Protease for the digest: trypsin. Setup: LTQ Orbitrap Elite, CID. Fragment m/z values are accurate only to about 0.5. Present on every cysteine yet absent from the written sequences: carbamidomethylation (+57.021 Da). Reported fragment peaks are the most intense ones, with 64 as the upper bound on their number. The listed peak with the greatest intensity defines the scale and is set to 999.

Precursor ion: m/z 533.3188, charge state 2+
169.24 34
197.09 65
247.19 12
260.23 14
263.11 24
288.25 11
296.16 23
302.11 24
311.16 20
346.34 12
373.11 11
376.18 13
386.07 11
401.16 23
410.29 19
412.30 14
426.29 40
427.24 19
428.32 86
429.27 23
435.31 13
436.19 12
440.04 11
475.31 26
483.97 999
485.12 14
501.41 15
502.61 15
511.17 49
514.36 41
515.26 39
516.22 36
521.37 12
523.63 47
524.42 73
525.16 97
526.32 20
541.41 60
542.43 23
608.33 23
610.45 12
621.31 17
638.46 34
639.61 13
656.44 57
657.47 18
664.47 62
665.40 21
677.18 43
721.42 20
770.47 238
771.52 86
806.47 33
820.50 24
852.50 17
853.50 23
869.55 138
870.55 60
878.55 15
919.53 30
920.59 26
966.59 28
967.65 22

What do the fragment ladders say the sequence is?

For the precursor at m/z 533.3188 in charge state 2+, the neutral mass is 1064.623 Da.

Beginning at water plus a proton (19.018), read the y ions from the C-terminus:
y2 260.23: +241.21 = a gap that may be K/Q + L/I (this step gives no order)
y4 428.32: +168.09 = a gap that may be A + P (this step gives no order)
y5 541.41: +113.09 = L/I
y6 656.44: +115.03 = D
y7 770.47: +114.03 = N
y8 869.55: +99.08 = V
y9 966.59: +97.04 = P
Delta mass, final y ion to intact peptide (MH+): 99.04 = V

b ladder, starting at 1.007 for a proton, read from the N-terminus:
b2 197.09: +196.08 = a gap that may be P + V (this step gives no order)
b3 296.16: +99.07 = V
b ion 806.47: +510.31 = a gap, left open
b ion 919.53: +113.06 = L/I
Spacing between the final b ion and MH+ minus water: 128.09 = K/Q

Putting the steps together: VPVNDL[168.09 Da]L(K/Q). This is not a full sequence. Leu and Ile weigh the same, so both are written L.

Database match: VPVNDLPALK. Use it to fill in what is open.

Gap 168.09 -> PA (168.090)
The peptide's calculated mass is 1064.623 Da.

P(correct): 0.99
Peak identities: 260.23: y2+, 428.32: y4+, 541.41: y5+, 656.44: y6+, 770.47: y7+, 869.55: y8+, 966.59: y9+, 483.97: y9++, 197.09: b2+, 296.16: b3+, 806.47: b8+, 919.53: b9+, 169.24: a2+, 429.27: y4+ iso1, 542.43: y5+ iso1, 657.47: y6+ iso1, 771.52: y7+ iso1, 870.55: y8+ iso1, 967.65: y9+ iso1